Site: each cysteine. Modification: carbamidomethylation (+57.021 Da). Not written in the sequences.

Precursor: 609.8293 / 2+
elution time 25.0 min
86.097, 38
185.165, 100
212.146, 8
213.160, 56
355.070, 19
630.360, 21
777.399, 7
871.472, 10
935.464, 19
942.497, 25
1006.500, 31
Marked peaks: L/I immonium = 86.097 | a2 = 185.165 | b2 = 213.160 | y6 = 630.360 | y7 = 777.399 | y9 = 935.464 | y10-CH4SO = 942.497 | y10 = 1006.500
Sequence: LVASAM(ox)ANAQVK (90%)
Molecular formula: C51H91N15O17S | Theoretical neutral mass: 1217.6438 Da | Explained intensity: 89% | Protein match: 50S ribosomal protein L22 (rplV, A0ACD4B4S6) | Position in protein: 51-62

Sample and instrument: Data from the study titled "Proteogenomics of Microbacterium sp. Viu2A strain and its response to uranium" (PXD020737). Source organism: Microbacterium sp. Sample details: strain: Viu2A. Enzymatic digestion was performed using trypsin. The mass spectrometer was Q Exactive HF.